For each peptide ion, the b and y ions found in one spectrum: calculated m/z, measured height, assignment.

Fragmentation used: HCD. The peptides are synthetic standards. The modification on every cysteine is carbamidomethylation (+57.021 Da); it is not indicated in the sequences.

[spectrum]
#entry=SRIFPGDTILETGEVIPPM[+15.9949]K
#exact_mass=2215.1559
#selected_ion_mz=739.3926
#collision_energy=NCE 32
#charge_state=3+
147.11 : 6 y1
294.15 : 2 y2
391.20 : 11 y3
437.72 : 9 b8++
488.25 : 100 y4
494.27 : 4 b9++
504.29 : 12 b4
550.81 : 5 b10++
601.34 : 12 y5
615.33 : 5 b11++
665.85 : 6 b12++
700.41 : 2 y6
722.39 : 2 y13++
758.89 : 6 b14++
773.39 : 15 b7
874.44 : 29 b8
886.47 : 9 y8
987.52 : 37 y9
1100.61 : 13 b10
1116.56 : 7 y10
1229.64 : 10 y11
1516.76 : 2 b14

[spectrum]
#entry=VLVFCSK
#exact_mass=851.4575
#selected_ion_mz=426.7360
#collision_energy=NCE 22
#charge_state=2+
213.16 : 41 b2
234.14 : 1 y2
312.23 : 4 b3
320.66 : 4 y5++
377.20 : 3 y6++
394.18 : 4 y3
541.24 : 24 y4
640.31 : 100 y5
753.40 : 16 y6

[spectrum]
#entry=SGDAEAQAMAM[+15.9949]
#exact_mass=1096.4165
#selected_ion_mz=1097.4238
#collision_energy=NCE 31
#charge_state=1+
166.05 : 32 y1
237.09 : 65 y2
260.09 : 29 b3
331.12 : 40 b4
368.13 : 27 y3
439.17 : 26 y4
460.17 : 58 b5
531.20 : 64 b6
567.23 : 17 y5
638.26 : 9 y6
659.26 : 40 b7
730.30 : 100 b8
861.34 : 17 b9

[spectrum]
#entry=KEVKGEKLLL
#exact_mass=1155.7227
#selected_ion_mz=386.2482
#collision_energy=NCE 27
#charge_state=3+
132.10 : 100 y1
245.19 : 20 y2
258.14 : 5 b2
336.19 : 1 b6++
357.21 : 15 b3
400.24 : 10 b7++
400.77 : 12 y7++
450.30 : 15 y8++
456.78 : 36 b8++
485.31 : 6 b4
486.36 : 7 y4
513.32 : 36 b9++
514.82 : 24 y9++
542.33 : 8 b5
615.41 : 2 y5
671.37 : 10 b6
672.43 : 14 y6
799.47 : 5 b7
800.52 : 7 y7
912.55 : 6 b8

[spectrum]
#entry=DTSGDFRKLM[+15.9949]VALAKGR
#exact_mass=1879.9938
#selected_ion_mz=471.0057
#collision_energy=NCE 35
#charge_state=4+
175.12 : 28 y1
180.62 : 2 y3++
216.14 : 7 y4++
217.08 : 29 b2
232.14 : 18 y2
272.68 : 10 y5++
308.20 : 9 y6++
357.73 : 7 y7++
360.24 : 30 y3
420.26 : 2 y11+++
431.27 : 65 y4
469.29 : 51 y12+++
487.79 : 3 y9++
507.63 : 5 y13+++
526.64 : 32 y14+++
544.36 : 61 y5
551.84 : 2 y10++
555.65 : 100 y15+++
589.33 : 11 y16+++
615.39 : 38 y6
629.89 : 2 y11++
703.43 : 3 y12++
714.46 : 11 y7
760.94 : 2 y13++
789.45 : 3 y14++
861.50 : 1 y8

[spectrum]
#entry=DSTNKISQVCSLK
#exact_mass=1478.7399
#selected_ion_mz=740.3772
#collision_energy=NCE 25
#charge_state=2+
147.11 : 16 y1
203.07 : 3 b2
260.20 : 3 y2
347.23 : 13 y3
418.16 : 9 b4
507.26 : 22 y4
531.80 : 7 y9++
546.25 : 12 b5
588.82 : 11 y10++
606.33 : 9 y5
639.35 : 25 y11++
659.34 : 43 b6
682.86 : 83 y12++
734.39 : 13 y6
746.37 : 9 b7
821.42 : 100 y7
874.43 : 3 b8
934.50 : 75 y8
973.49 : 10 b9
1062.60 : 14 y9
1176.64 : 4 y10
1220.56 : 6 b11
1333.64 : 9 b12

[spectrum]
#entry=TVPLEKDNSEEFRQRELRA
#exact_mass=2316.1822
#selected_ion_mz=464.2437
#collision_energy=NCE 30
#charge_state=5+
201.12 : 24 b2
359.21 : 19 y8+++
402.22 : 6 y9+++
445.24 : 4 y10+++
474.25 : 6 y11+++
512.26 : 37 y12+++
538.31 : 4 y8++
550.60 : 21 y13+++
593.30 : 44 y14+++
602.83 : 1 y9++
636.32 : 100 y15+++
674.01 : 63 y16+++
710.87 : 1 y11++
767.89 : 3 y12++
825.40 : 4 y13++

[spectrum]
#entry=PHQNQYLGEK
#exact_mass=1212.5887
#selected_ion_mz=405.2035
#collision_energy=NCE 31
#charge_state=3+
147.11 : 46 y1
182.09 : 2 b3++
223.63 : 1 y4++
235.12 : 62 b2
239.11 : 25 b4++
276.16 : 11 y2
303.14 : 13 b5++
333.18 : 100 y3
363.18 : 20 b3
369.20 : 3 y6++
446.26 : 94 y4
477.22 : 23 b4
605.28 : 31 b5
609.32 : 35 y5
768.34 : 6 b6